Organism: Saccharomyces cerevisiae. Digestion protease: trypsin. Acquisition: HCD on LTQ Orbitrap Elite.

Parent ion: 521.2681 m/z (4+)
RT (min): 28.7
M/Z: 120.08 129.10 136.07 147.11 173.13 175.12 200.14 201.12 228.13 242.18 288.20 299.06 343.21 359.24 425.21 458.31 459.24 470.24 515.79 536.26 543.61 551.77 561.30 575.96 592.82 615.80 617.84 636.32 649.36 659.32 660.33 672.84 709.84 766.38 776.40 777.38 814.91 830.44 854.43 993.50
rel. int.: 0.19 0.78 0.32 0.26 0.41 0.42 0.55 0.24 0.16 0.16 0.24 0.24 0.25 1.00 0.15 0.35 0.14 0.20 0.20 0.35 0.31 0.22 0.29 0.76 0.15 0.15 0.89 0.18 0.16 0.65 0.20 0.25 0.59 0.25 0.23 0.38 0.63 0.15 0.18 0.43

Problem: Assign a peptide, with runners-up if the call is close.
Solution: NIEPPLTSQYSTRHDAPR, very high

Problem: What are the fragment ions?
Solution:
mz,ion
136.07,immonium Y
175.12,y(1)
200.14,a(2)
228.13,b(2)
343.21,y(3)
470.24,y(8)²⁺
543.61,y(14)³⁺
551.77,y(9)²⁺
575.96,y(15)³⁺
615.80,y(10)²⁺
659.32,y(11)²⁺
709.84,y(12)²⁺
766.38,y(13)²⁺
814.91,y(14)²⁺
854.43,y(15)-H2O²⁺

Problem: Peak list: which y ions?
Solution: y1, y3, y8, y9, y10, y11, y12, y13, y14 and y15.

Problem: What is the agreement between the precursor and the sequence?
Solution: The error is +6.8 ppm relative to the theoretical m/z of 521.2645.

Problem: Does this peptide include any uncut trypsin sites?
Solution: Uncut after R13; total 1.

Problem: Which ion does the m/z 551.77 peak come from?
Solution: That's y(9)²⁺ at m/z 551.77, in other words the last 9 residues (YSTRHDAPR), charge 2+.